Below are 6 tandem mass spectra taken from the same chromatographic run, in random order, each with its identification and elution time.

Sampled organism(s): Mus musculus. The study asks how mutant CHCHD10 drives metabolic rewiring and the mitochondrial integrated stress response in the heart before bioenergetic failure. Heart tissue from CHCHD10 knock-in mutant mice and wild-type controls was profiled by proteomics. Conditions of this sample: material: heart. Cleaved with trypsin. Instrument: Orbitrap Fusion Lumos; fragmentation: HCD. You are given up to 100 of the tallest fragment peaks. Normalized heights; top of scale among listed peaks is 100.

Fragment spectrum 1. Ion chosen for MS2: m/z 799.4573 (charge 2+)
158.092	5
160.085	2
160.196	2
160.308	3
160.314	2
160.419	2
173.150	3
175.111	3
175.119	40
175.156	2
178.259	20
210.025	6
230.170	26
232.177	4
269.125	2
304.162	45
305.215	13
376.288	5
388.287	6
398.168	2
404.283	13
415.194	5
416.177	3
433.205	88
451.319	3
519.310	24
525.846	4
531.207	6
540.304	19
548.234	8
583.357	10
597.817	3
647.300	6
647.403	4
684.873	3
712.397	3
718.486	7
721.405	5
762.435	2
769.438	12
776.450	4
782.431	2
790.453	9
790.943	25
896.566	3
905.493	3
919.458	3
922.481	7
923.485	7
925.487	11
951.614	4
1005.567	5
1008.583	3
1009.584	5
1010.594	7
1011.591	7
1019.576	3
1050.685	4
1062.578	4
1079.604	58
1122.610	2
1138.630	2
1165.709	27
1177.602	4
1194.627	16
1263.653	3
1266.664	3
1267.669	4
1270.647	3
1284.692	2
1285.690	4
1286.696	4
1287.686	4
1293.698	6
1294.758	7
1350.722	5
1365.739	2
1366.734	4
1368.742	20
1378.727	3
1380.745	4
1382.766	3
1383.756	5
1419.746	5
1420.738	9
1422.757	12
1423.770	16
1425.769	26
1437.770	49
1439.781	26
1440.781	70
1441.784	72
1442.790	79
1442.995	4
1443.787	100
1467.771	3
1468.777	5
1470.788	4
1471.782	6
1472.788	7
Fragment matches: 175.119 = y1 +R, 304.162 = y2 +E, 433.205 = y3 +E, 548.234 = y4 +D, 647.300 = y5 +V, 1079.604 = y6 +K[TMTpro], 540.304 = y6++, 1194.627 = y7 +D, 597.817 = y7++, 404.283 = b1 +[TMTpro]-V, 519.310 = b2 +D, 951.614 = b3 +K[TMTpro], 1050.685 = b4 +V, 525.846 = b4++, 1165.709 = b5 +D, 583.357 = b5++, 1294.758 = b6 +E, 712.397 = b7++ +E, 158.092 = y1-NH3, 415.194 = y3-H2O, 416.177 = y3-NH3, 531.207 = y4-NH3, 1062.578 = y6-NH3, 1177.602 = y7-NH3, 376.288 = a1, 790.453 = precursor-H2O++, 790.943 = precursor-NH3++, 647.403 = int. DK[TMTpro]V, 762.435 = int. DK[TMTpro]VD, 776.450 = int. K[TMTpro]VDE, 305.215 = intact tag
Peptide: [TMTpro]-VDK[TMTpro]VDEER, 99%
Elution time: 22.8 minutes

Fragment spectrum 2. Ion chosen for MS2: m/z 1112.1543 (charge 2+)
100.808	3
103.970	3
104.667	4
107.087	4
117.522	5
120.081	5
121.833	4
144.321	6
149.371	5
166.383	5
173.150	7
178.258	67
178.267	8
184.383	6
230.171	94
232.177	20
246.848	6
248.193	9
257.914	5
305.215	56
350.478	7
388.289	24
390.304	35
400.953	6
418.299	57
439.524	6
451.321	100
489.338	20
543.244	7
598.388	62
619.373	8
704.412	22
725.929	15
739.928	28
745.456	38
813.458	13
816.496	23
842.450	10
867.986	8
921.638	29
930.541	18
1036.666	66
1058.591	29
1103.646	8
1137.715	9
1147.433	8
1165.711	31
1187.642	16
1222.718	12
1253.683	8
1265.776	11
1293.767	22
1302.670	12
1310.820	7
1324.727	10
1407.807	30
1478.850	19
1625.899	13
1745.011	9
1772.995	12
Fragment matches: 451.321 = y1 +K[TMTpro], 598.388 = y2 +F, 745.456 = y3 +F, 816.496 = y4 +A, 930.541 = y5 +N, 1058.591 = y7 +GA, 1187.642 = y8 +E, 1302.670 = y9 +D, 867.986 = y10++ +K[TMTpro], 418.299 = b1 +[TMTpro]-I, 489.338 = b2 +A, 921.638 = b3 +K[TMTpro], 1036.666 = b4 +D, 1165.711 = b5 +E, 1222.718 = b6 +G, 1293.767 = b7 +A, 1407.807 = b8 +N, 704.412 = b8++, 1478.850 = b9 +A, 739.928 = b9++, 1625.899 = b10 +F, 813.458 = b10++, 1772.995 = b11 +F, 390.304 = a1, 1137.715 = a5, 1265.776 = a7, 1103.646 = precursor-NH3++, 619.373 = int. AK[TMTpro]D, 120.081 = immonium F, 305.215 = intact tag
Peptide: [TMTpro]-IAK[TMTpro]DEGANAFFK[TMTpro], 99%
Elution time: 61.8 minutes

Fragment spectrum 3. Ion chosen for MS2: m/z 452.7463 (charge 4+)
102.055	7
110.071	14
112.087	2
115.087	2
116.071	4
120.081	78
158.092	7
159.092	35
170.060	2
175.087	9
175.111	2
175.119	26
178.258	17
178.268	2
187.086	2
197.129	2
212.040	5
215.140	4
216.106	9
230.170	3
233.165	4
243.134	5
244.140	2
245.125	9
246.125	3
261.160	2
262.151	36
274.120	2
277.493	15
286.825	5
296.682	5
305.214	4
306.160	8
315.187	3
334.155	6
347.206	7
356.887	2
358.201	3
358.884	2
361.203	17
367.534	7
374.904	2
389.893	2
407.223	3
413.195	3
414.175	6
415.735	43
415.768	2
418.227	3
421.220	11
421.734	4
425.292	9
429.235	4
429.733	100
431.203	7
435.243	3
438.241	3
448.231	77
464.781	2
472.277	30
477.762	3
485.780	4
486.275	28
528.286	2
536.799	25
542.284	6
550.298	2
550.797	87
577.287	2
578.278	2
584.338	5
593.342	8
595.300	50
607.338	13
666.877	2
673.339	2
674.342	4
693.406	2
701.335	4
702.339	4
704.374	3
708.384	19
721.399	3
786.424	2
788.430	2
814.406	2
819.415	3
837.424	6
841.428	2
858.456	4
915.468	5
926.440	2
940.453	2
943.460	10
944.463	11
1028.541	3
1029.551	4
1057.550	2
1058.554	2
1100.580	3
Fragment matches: 175.119 = y1 +R, 262.151 = y2 +S, 448.231 = y3 +W, 595.300 = y4 +F, 708.384 = y5 +L, 837.424 = y6 +E, 296.682 = b2++ +[TMTpro]-MR, 721.399 = b3 +E, 361.203 = b3++, 858.456 = b4 +H, 429.733 = b4++, 286.825 = b4+++, 486.275 = b5++ +L, 1100.580 = b6 +E, 550.797 = b6++, 367.534 = b6+++, 607.338 = b7++ +L, 158.092 = y1-NH3, 244.140 = y2-H2O, 245.125 = y2-NH3, 431.203 = y3-NH3, 216.106 = y3-NH3++, 577.287 = y4-H2O, 578.278 = y4-NH3, 819.415 = y6-H2O, 704.374 = b3-NH3, 841.428 = b4-NH3, 421.220 = b4-NH3++, 477.762 = b5-NH3++, 542.284 = b6-NH3++, 693.406 = a3, 215.140 = int. LE-CO, 233.165 = int. LF-CO, 243.134 = int. LE, 246.125 = int. WS-CO, 261.160 = int. LF, 274.120 = int. WS, 306.160 = int. FW-CO, 334.155 = int. FW, 102.055 = immonium E, 110.071 = immonium H, 112.087 = immonium R-NH3, 120.081 = immonium F, 159.092 = immonium W, 305.214 = intact tag
Peptide: [TMTpro]-MREHLELFWSR, 99%
Elution time: 59.9 minutes

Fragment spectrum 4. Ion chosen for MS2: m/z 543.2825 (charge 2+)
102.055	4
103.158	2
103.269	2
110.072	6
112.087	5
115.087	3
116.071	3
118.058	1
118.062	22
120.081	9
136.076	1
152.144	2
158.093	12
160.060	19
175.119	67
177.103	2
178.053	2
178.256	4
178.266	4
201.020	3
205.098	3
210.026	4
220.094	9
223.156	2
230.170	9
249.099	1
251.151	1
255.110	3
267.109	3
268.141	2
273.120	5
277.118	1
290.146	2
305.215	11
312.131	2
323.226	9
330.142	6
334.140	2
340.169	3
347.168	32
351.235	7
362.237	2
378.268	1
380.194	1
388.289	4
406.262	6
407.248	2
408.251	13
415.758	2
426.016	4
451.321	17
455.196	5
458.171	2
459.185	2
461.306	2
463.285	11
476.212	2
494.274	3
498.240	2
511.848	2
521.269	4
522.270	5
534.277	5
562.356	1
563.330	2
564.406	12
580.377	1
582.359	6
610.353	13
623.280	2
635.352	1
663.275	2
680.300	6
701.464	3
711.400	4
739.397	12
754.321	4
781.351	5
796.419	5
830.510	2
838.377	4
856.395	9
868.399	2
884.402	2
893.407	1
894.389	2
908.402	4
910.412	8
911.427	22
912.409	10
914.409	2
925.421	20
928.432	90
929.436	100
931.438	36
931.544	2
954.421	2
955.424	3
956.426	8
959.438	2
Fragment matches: 175.119 = y1 +R, 290.146 = y2 +D, 347.168 = y3 +G, 476.212 = y4 +E, 623.280 = y5 +F, 680.300 = y6 +G, 406.262 = b1 +[TMTpro]-T, 463.285 = b2 +G, 610.353 = b3 +F, 739.397 = b4 +E, 796.419 = b5 +G, 158.093 = y1-NH3, 273.120 = y2-NH3, 330.142 = y3-NH3, 459.185 = y4-NH3, 663.275 = y6-NH3, 378.268 = a1, 582.359 = a3, 711.400 = a4, 534.277 = precursor-H2O++, 334.140 = int. GFE, 102.055 = immonium E, 112.087 = immonium R-NH3, 120.081 = immonium F, 305.215 = intact tag
Peptide: [TMTpro]-TGFEGDR, 99%
Elution time: 18.1 minutes

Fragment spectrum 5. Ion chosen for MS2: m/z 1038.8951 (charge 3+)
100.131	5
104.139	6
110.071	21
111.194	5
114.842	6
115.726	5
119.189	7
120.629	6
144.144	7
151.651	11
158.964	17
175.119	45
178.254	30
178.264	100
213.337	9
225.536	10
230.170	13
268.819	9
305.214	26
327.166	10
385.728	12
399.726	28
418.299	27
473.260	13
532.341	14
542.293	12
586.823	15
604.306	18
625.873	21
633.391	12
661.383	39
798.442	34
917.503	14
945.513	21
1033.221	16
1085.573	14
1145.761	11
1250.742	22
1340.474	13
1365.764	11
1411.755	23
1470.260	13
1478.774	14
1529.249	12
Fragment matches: 175.119 = y1 +R, 604.306 = y5, 1250.742 = y8 +TIK[TMTpro], 625.873 = y8++, 1365.764 = y9 +D, 418.299 = b1 +[TMTpro]-L, 532.341 = b2 +N, 661.383 = b3 +E, 798.442 = b4 +H, 399.726 = b4++, 945.513 = b5 +F, 473.260 = b5++, 586.823 = b7++ +LN, 633.391 = a3, 1033.221 = precursor-NH3+++, 110.071 = immonium H, 305.214 = intact tag
Peptide: [TMTpro]-LNEHFLNTTDFLDTIK[TMTpro]SNLDR, 99%
Elution time: 104.0 minutes

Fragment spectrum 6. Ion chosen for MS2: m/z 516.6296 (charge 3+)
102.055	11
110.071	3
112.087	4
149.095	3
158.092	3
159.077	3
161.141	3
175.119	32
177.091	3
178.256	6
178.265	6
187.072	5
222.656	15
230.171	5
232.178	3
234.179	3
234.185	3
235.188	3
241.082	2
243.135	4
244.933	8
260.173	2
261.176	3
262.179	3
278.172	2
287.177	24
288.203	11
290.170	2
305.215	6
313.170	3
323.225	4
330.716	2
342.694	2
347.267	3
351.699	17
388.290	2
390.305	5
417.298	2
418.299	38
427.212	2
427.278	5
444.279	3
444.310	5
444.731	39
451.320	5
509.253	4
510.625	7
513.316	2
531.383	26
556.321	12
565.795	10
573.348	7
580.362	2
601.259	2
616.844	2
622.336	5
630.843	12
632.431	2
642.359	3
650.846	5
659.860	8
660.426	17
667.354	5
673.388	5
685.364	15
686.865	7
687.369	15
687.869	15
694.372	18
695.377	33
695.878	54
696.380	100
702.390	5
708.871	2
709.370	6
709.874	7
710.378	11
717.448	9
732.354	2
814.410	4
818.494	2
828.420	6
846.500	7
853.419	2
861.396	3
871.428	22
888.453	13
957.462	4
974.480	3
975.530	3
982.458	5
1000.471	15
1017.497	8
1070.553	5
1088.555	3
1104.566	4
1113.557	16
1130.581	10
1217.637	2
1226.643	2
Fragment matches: 175.119 = y1 +R, 288.203 = y2 +L, 444.310 = y3 +R, 222.656 = y3++, 573.348 = y4 +E, 287.177 = y4++, 702.390 = y5 +E, 351.699 = y5++, 888.453 = y7 +GE, 444.731 = y7++, 1017.497 = y8 +E, 509.253 = y8++, 1130.581 = y9 +L, 565.795 = y9++, 418.299 = b1 +[TMTpro]-L, 531.383 = b2 +L, 660.426 = b3 +E, 717.448 = b4 +G, 975.530 = b6 +EE, 1104.566 = b7 +E, 630.843 = b8++ +R, 158.092 = y1-NH3, 427.278 = y3-NH3, 556.321 = y4-NH3, 278.172 = y4-H2O++, 685.364 = y5-NH3, 342.694 = y5-H2O++, 814.410 = y6-NH3, 871.428 = y7-NH3, 1000.471 = y8-NH3, 1113.557 = y9-NH3, 390.305 = a1, 632.431 = a3, 510.625 = precursor-H2O+++, 159.077 = int. EG-CO, 187.072 = int. EG, 243.135 = int. LE, 102.055 = immonium E, 112.087 = immonium R-NH3, 305.215 = intact tag
Peptide: [TMTpro]-LLEGEEERLR, 99%
Elution time: 45.5 minutes